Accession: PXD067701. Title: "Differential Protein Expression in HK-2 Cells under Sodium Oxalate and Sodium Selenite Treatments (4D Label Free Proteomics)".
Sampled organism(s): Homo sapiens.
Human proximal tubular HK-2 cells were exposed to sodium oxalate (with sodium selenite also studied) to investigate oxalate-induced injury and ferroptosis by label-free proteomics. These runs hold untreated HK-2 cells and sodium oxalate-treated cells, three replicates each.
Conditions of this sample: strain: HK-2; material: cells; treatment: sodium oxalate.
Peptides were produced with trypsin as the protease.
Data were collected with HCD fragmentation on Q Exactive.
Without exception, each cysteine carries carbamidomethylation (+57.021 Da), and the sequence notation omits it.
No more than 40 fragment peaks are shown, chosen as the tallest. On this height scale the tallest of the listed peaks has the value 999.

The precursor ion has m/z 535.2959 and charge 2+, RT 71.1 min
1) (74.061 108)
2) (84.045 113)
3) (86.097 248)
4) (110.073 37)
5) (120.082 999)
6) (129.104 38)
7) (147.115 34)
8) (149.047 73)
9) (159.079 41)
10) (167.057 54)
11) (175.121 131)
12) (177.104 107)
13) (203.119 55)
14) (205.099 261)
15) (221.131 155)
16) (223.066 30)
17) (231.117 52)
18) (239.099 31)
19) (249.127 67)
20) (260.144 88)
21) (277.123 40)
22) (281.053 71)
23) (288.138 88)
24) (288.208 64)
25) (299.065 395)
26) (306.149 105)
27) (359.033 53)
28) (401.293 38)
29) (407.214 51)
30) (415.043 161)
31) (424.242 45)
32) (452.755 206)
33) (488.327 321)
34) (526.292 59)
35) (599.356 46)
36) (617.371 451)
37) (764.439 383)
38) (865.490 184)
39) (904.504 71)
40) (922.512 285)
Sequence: FGTFESILR [0.99]
Modifications: none
Calculated mass: 1068.5604 Da
Bond coverage: 8 of 8
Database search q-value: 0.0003
Precursor neutral mass: 1068.577 Da
Peptide ends: one end was not made by the enzyme
Matched peaks:
m/z 175.121: y1
m/z 288.208: y2
m/z 401.293: y3
m/z 488.327: y4
m/z 617.371: y5
m/z 764.439: y6
m/z 865.490: y7
m/z 922.512: y8
m/z 205.099: b2
m/z 306.149: b3
m/z 599.356: y5-H2O
m/z 424.242: y7-H2O²⁺
m/z 904.504: y8-H2O
m/z 452.755: y8-H2O²⁺
m/z 288.138: b3-H2O
m/z 177.104: a2
m/z 526.292: p-H2O²⁺
m/z 159.079: GT internal
m/z 221.131: TF-CO internal
m/z 231.117: TF-H2O internal
m/z 249.127: TF internal
m/z 277.123: FE internal
m/z 74.061: imm T
m/z 84.045: imm E-H2O
m/z 86.097: imm L/I
m/z 120.082: imm F